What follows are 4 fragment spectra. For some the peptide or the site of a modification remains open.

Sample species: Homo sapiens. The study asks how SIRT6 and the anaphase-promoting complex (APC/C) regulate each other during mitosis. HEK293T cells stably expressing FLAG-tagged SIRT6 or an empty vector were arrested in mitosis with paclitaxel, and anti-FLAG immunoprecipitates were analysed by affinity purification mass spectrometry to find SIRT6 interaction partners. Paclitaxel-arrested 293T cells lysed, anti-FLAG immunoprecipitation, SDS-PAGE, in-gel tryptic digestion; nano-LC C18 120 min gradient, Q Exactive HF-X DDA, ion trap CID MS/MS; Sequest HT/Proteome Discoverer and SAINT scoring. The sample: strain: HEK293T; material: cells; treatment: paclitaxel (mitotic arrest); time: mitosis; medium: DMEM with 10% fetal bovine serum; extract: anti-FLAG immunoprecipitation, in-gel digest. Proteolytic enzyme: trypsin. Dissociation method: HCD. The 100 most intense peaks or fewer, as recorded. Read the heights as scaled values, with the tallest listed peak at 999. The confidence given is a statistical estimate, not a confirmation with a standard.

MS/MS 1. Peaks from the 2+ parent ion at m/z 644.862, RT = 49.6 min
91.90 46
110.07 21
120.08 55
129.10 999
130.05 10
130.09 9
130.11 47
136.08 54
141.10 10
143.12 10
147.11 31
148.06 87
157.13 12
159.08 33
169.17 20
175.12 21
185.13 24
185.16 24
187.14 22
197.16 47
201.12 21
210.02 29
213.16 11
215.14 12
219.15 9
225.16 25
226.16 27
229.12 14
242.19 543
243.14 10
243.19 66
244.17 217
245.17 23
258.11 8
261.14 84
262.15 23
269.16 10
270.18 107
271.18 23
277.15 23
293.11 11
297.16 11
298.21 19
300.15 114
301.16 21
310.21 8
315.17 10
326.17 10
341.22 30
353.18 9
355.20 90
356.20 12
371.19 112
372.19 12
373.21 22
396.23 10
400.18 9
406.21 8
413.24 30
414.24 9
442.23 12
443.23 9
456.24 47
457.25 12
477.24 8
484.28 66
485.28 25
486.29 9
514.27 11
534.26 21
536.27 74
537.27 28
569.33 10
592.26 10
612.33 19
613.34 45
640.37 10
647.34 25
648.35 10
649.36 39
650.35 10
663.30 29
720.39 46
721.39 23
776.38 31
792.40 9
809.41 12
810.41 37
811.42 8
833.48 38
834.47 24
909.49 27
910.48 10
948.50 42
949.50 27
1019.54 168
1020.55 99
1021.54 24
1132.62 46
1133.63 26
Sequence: [Carbamidomethyl]-VLADLAIYEPK (prob. 90%)
PTMs: carbamidomethylation on the N-terminus
Formula: C60H97N13O18
Share of listed intensity explained: 72%
Cleavages seen: 10 of 10
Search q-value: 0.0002
Taxon: Homo sapiens
Peak assignments: 147.11 y1, 244.17 y2, 373.21 y3, 536.27 y4, 649.36 y5, 720.39 y6, 833.48 y7, 948.50 y8, 1019.54 y9, 1132.62 y10, 270.18 b2, 341.22 b3, 569.33 b5, 640.37 b6, 130.09 y1-NH3, 226.16 y2-H2O, 355.20 y3-H2O, 129.10 a1, 242.19 a2, 157.13 internal LA-CO, 185.13 internal LA, 277.15 internal IY, 293.11 internal YE, 298.21 internal LAI, 300.15 internal LAD, 371.19 internal ADLA, 413.24 internal LADL, 477.24 internal AIYE, 136.08 immonium Y, 130.11 a1+i, 243.19 a2+i, 245.17 y2+i, 271.18 b2+i, 301.16 internal LAD+i, 356.20 y3-H2O+i, 372.19 internal ADLA+i, 537.27 y4+i, 721.39 y6+i, 949.50 y8+i, 1020.55 y9+i, 1133.63 y10+i

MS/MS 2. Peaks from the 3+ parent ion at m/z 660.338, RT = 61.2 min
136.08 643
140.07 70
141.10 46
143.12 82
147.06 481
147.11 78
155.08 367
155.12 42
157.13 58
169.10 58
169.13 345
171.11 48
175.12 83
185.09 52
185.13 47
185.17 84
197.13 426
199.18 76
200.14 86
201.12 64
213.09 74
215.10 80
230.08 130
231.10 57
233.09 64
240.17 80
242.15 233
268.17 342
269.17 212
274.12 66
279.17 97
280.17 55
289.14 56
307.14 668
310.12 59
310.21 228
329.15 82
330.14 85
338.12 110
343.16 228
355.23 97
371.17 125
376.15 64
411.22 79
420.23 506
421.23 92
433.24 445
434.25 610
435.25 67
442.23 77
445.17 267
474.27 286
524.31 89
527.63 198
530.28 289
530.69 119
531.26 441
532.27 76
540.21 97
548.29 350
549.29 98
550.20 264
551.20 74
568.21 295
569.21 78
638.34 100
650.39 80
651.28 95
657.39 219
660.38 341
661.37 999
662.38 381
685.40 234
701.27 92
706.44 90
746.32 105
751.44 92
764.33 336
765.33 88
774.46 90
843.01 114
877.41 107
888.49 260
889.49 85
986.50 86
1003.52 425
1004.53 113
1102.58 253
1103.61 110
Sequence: ETYC[Propionamide]PVIVDNLIQLC[Carbamidomethyl]K (prob. 75%)
Peak assignments: 147.11 y1, 307.14 y2, 420.23 y3, 548.29 y4, 774.46 y6, 888.49 y7, 1003.52 y8, 1102.58 y9, 231.10 b2, 568.21 b4, 764.33 b6, 877.41 b7, 530.28 y4-H2O, 531.26 y4-NH3, 986.50 y8-NH3, 213.09 b2-H2O, 376.15 b3-H2O, 550.20 b4-H2O, 746.32 b6-H2O, 540.21 a4, 310.21 internal PVI, 329.15 internal VDN, 343.16 internal DNL, 355.23 internal LIQ, 371.17 internal C[Propionamide]PV, 442.23 internal IVDN, 524.31 internal PVIVD, 136.08 immonium Y, 421.23 y3+i, 549.29 y4+i, 551.20 b4-H2O+i, 569.21 b4+i, 765.33 b6+i, 889.49 y7+i

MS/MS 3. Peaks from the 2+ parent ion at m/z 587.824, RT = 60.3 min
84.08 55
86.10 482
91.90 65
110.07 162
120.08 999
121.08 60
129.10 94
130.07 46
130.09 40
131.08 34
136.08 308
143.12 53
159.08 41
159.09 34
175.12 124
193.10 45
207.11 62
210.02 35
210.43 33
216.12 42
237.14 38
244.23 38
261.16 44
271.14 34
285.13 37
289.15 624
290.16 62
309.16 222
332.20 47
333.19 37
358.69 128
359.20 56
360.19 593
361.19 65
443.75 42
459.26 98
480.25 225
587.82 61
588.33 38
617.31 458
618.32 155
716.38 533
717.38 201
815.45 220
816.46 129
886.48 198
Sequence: [Formyl]-LFAVVHFASR (prob. 85%)
PTMs: formylation on the N-terminus
Formula: C56H83N15O13
Share of listed intensity explained: 87%
Cleavages seen: 7 of 9
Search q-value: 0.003
Taxon: Homo sapiens
Peak assignments: 175.12 y1, 333.19 y3, 480.25 y4, 617.31 y5, 309.16 y5(2+), 716.38 y6, 358.69 y6(2+), 815.45 y7, 886.48 y8, 443.75 y8(2+), 289.15 b2, 360.19 b3, 459.26 b4, 271.14 b2-H2O, 261.16 a2, 332.20 a3, 587.82 precursor(2+), 131.08 internal AS-CO, 159.08 internal AS, 237.14 internal VH, 285.13 internal HF, 86.10 immonium L/I, 110.07 immonium H, 120.08 immonium F, 121.08 immonium F+i, 290.16 b2+i, 359.20 y6(2+)+i, 361.19 b3+i, 588.33 precursor(2+)+i, 618.32 y5+i, 717.38 y6+i, 816.46 y7+i

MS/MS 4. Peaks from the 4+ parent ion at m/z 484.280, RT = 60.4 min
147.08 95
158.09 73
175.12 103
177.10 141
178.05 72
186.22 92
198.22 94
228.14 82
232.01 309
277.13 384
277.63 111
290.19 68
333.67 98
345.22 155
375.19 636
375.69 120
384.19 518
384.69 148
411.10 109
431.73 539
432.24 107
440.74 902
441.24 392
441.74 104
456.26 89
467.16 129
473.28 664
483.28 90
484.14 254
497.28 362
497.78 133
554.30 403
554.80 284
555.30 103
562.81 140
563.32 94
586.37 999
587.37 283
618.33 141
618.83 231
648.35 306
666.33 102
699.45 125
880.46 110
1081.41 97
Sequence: RDSH[Carbamidomethyl]LTLLNQLLQGLR (prob. 35%); else [Carbamidomethyl]-RDSHLTLLNQLLQGLR (prob. 20%); else RD[Carbamidomethyl]SHLTLLNQLLQGLR (prob. 15%)
Localization is not certain.
Peak assignments for the first candidate: 175.12 y1, 345.22 y3, 473.28 y4, 586.37 y5, 699.45 y6, 277.13 b4(2+), 666.33 b5, 333.67 b5(2+), 384.19 b6(2+), 880.46 b7, 440.74 b7(2+), 497.28 b8(2+), 554.30 b9(2+), 618.33 b10(2+), 158.09 y1-NH3, 456.26 y4-NH3, 375.19 b6-H2O(2+), 431.73 b7-H2O(2+), 277.63 b4(2+)+i, 375.69 b6-H2O(2+)+i, 384.69 b6(2+)+i, 432.24 b7-H2O(2+)+i, 441.24 b7(2+)+i, 441.74 b7(2+)+2i, 497.78 b8(2+)+i, 554.80 b9(2+)+i, 587.37 y5+i